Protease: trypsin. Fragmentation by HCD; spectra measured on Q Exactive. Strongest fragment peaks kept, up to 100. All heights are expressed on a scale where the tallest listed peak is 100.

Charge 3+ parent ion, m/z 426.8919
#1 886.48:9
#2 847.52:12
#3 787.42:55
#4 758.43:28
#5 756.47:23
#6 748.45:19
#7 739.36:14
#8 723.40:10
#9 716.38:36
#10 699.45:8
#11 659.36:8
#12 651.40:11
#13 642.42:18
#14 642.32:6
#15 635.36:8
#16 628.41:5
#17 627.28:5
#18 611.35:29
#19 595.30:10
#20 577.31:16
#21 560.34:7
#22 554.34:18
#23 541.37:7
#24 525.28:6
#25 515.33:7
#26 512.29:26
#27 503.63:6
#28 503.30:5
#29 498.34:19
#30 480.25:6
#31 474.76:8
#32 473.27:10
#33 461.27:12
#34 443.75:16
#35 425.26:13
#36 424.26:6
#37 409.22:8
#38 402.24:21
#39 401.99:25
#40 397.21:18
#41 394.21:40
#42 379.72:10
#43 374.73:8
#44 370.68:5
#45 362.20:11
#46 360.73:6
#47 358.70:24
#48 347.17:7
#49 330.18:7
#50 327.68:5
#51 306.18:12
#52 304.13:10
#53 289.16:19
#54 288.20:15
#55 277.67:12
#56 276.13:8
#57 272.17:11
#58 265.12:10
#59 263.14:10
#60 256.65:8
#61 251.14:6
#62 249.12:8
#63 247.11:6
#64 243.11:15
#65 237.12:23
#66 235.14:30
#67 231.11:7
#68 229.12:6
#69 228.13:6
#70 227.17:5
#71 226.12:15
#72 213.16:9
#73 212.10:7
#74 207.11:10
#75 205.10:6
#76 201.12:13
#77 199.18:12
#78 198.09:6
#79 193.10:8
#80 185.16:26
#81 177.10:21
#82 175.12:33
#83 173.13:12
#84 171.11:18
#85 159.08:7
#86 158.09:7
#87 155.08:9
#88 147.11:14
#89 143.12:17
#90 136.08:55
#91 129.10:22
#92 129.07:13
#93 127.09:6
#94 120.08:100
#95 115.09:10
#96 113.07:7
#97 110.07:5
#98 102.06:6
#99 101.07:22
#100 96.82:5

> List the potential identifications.
AGTYVAGFSHLR
Conf.: 99%
Could also be: -

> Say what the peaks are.
175.12 [y1] | 288.20 [y2] | 425.26 [y3] | 512.29 [y4] | 256.65 [y4²⁺] | 659.36 [y5] | 330.18 [y5²⁺] | 716.38 [y6] | 358.70 [y6²⁺] | 787.42 [y7] | 394.21 [y7²⁺] | 886.48 [y8] | 443.75 [y8²⁺] | 525.28 [y9²⁺] | 129.07 [b2] | 158.09 [y1-NH3] | 595.30 [y11-H2O²⁺] | 212.10 [b3-H2O] | 101.07 [a2] | 228.13 [internal-VAG] | 276.13 [internal-AGF] | 110.07 [immonium H] | 120.08 [immonium F] | 136.08 [immonium Y]

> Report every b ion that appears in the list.
b2.

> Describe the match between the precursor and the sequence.
The mass error is +1.7 ppm, as the calculated m/z is 426.8912.

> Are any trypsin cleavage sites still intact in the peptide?
It has none.

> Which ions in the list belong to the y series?
y1, y2, y3, y4, y5, y6, y7, y8 and y9.